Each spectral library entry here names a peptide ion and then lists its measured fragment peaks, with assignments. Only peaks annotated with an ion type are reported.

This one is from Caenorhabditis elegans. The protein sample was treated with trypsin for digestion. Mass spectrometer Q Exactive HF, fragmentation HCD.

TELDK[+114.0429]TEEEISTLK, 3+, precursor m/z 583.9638
<pre>
(203.103; 100) a(2)
(231.098; 81) b(2)
(448.277; 43) y(4)
(819.446; 38) y(7)
(1049.537; 33) y(9)
(690.404; 26) y(6)
(948.489; 26) y(8)
(561.361; 25) y(5)
(129.102; 24) y(1)-18
(147.113; 20) y(1)
(760.395; 16) y(12)^2+
(471.256; 14) internal LDK[+114.0429]
(646.341; 13) y(10)^2+
(260.197; 12) y(2)
(213.087; 10) b(2)-18
(361.245; 10) y(3)
(703.857; 10) y(11)^2+
(358.173; 9) internal DK[+114.0429]
(130.086; 9) y(1)-17
(201.123; 8) internal IS
(173.129; 8) internal IS-28
(637.336; 7) y(10)-18^2+
(751.389; 7) y(12)-18^2+
(1031.526; 7) y(9)-18
(701.348; 7) b(5)
(215.139; 7) internal TL
(801.437; 7) y(7)-18
(930.479; 7) y(8)-18
(694.849; 6) y(11)-18^2+
(459.214; 6) b(4)
(229.118; 5) internal LD
(672.392; 5) y(6)-18
(197.129; 4) internal TL-18
(683.333; 4) b(5)-18
</pre>
Reliability: 0.99

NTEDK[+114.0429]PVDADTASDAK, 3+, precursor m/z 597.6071
<pre>
(893.385; 100) y(9)
(1089.506; 87) y(11)
(286.140; 71) internal VDA
(707.321; 70) y(7)
(592.294; 64) y(6)
(188.103; 58) a(2)
(778.358; 52) y(8)
(216.098; 52) b(2)
(218.150; 49) y(2)
(491.246; 41) y(5)
(420.209; 30) y(4)
(487.215; 27) internal EDK[+114.0429]
(169.134; 26) internal PV-28
(129.102; 21) y(1)-18
(469.204; 20) internal EDK[+114.0429]-18
(312.154; 19) internal PVD
(666.327; 17) y(12)^2+
(358.172; 17) internal DK[+114.0429]
(545.257; 16) y(11)^2+
(159.076; 15) internal AS
(147.113; 14) y(1)
(187.071; 14) internal DA
(498.222; 14) b(8)-18^2+
(260.124; 13) internal TAS
(155.081; 13) internal TA-18
(702.305; 13) b(5)
(875.374; 12) y(9)-18
(1071.496; 11) y(11)-18
(197.128; 11) internal PV
(217.082; 11) internal DT
(333.177; 11) y(3)
(992.461; 11) y(10)
(685.276; 11) b(5)-17
(327.130; 11) b(3)-18
(199.071; 10) b(2)-17
(173.092; 10) internal TA
(198.087; 10) b(2)-18
(689.310; 9) y(7)-18
(684.292; 8) b(5)-18
(441.207; 8) b(7)-17^2+
(302.098; 7) internal DAD
(554.293; 7) internal DK[+114.0429]PV
(442.157; 7) b(4)-18
</pre>
Reliability: 0.99

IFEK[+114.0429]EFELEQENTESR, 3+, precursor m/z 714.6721
<pre>
(863.385; 100) y(7)
(735.326; 86) y(6)
(233.165; 84) a(2)
(606.284; 66) y(5)
(992.427; 64) y(8)
(262.151; 41) y(2)
(261.160; 40) b(2)
(1037.494; 37) b(7)
(846.358; 32) y(7)-17
(1105.511; 30) y(9)
(492.241; 28) y(4)
(648.299; 24) internal FEK[+114.0429]E
(519.255; 21) b(7)^2+
(423.191; 20) y(7)-18^2+
(761.384; 20) b(5)
(372.188; 19) b(3)-18
(391.193; 19) y(3)
(277.118; 17) internal FE
(1381.623; 17) y(11)
(974.414; 17) y(8)-18
(1510.667; 14) y(12)
(243.134; 14) internal EL
(215.139; 13) internal EL-28
(240.098; 13) internal EQ-18
(501.231; 13) internal EK[+114.0429]E
(1019.479; 13) b(7)-18
(175.119; 13) y(1)
(1234.554; 12) y(10)
(258.108; 11) internal EQ
(908.453; 11) b(6)
(1150.581; 10) b(8)
(390.202; 10) b(3)
(249.123; 10) internal FE-28
(589.257; 10) y(5)-17
(717.314; 10) y(6)-18
(845.371; 10) y(7)-18
(483.219; 9) internal EK[+114.0429]E-18
(632.341; 8) b(4)
(718.304; 8) y(6)-17
(231.098; 7) internal TE
(1088.487; 7) y(9)-17
(876.905; 7) y(13)^2+
(932.918; 6) y(14)-17^2+
(1014.959; 6) y(15)^2+
(1279.622; 6) b(9)
(1216.547; 6) y(10)-18
(406.161; 6) internal EFE
(932.422; 5) b(14)-17^2+
</pre>
Reliability: 0.99